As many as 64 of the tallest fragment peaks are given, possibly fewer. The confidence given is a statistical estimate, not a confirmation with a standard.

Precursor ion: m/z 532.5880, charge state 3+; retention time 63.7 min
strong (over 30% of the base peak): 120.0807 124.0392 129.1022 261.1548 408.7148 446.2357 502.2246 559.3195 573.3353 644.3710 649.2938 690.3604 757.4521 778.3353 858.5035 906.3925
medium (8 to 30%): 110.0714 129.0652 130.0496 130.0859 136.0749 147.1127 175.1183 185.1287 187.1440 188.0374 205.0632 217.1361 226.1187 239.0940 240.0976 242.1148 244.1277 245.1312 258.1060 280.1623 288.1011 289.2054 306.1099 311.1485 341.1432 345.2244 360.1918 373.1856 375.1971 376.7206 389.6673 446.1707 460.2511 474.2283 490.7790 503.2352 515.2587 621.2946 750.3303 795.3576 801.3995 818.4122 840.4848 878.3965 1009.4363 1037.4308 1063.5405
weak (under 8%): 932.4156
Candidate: TRDEFEQMIANNK (very strong)
PTMs: none; Precursor error: +0.8 ppm; Cleavages seen: 10 of 12; Protein match: Guanylate kinase (gmk, A0ABN3Z819); Position in protein: 58-70; Organism: Bacillus atrophaeus; Order not fixed by the main ion series: T1-D3
Marked peaks: imm(F) at 120.0807 | y1-H2O at 129.1022 | y1-NH3 at 130.0859 | y1 at 147.1127 | int. IA at 185.1287 | int. MI-CO at 217.1361 | int. EQ-H2O at 240.0976 | y2-NH3 at 244.1277 | int. MI at 245.1312 | int. EQ at 258.1060 | y2 at 261.1548 | y5²⁺ at 280.1623 | b3 at 373.1856 | y3 at 375.1971 | b6²⁺ at 389.6673 | y4 at 446.2357 | y8²⁺ at 474.2283 | b4 at 502.2246 | y5 at 559.3195 | a5 at 621.2946 | b5 at 649.2938 | y6 at 690.3604 | b6 at 778.3353 | y7-NH3 at 801.3995 | y7 at 818.4122 | a7 at 878.3965 | b7 at 906.3925 | a8 at 1009.4363 | b8 at 1037.4308
Likely interfering peptide: GM(ox)TLAIDAVR (2+), giving y1 at 175.1183 | b2 at 205.0632 | b3 at 306.1099 | y3 at 345.2244 | y4 at 460.2511 | y5 at 573.3353 | y6 at 644.3710 | y7 at 757.4521 | y8 at 858.5035

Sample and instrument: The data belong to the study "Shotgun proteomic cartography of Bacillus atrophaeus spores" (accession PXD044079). The sample material stems from Bacillus atrophaeus ATCC 9372. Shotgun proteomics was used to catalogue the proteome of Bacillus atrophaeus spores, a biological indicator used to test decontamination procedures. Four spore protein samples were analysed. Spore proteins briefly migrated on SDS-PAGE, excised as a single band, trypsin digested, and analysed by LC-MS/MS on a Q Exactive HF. Recorded for this sample: strain: ATCC 9372; material: spores; extract: SDS-PAGE single band, trypsin digest. Enzymatic digestion was performed using trypsin. Analysis was carried out on Q Exactive HF.